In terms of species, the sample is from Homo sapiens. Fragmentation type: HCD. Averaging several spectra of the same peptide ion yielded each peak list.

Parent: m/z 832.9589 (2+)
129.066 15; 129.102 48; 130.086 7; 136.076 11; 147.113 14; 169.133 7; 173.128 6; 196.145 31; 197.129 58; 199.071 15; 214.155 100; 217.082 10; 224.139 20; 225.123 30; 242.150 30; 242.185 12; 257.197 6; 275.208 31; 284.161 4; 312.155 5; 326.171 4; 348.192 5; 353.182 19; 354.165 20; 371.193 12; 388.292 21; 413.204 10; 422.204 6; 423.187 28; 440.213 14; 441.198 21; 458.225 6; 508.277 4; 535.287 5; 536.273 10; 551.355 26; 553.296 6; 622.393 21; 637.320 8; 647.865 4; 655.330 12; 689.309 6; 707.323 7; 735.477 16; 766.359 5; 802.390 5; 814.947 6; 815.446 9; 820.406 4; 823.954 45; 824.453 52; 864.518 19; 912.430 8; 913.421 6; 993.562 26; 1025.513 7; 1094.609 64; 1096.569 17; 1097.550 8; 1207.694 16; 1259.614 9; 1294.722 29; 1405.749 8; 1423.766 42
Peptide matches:
1. QIESLTEELAYLKK - 0.99
Mods: none
Molecular formula: C75H125N17O25
Calculated mass: 1663.9033 Da
Explained intensity: 76%
Protein match: Keratin, type I cytoskeletal 10 (KRT10, P13645)
Residues: 272-285
Order taken from the database: Q1-I2
Fragment matches: [(129.102, "y1-H2O"), (130.086, "y1-NH3"), (136.076, "immonium Y"), (147.113, "y1"), (199.071, "ES-H2O internal"), (214.155, "a2"), (217.082, "ES internal"), (224.139, "b2-H2O"), (225.123, "b2-NH3"), (242.150, "b2"), (242.185, "LK internal"), (257.197, "y2-H2O"), (275.208, "y2"), (348.192, "LAY internal"), (353.182, "b3-H2O"), (354.165, "b3-NH3"), (371.193, "b3"), (388.292, "y3"), (440.213, "b4-H2O"), (441.198, "b4-NH3"), (458.225, "b4"), (551.355, "y4"), (553.296, "b5-H2O"), (622.393, "y5"), (647.865, "y11++"), (655.330, "b6-NH3"), (735.477, "y6"), (823.954, "prec-H2O++"), (824.453, "prec-NH3++"), (864.518, "y7"), (912.430, "b8-H2O"), (913.421, "b8-NH3"), (993.562, "y8"), (1025.513, "b9-H2O"), (1094.609, "y9"), (1207.694, "y10"), (1259.614, "b11-H2O"), (1294.722, "y11"), (1405.749, "y12-H2O"), (1423.766, "y12")]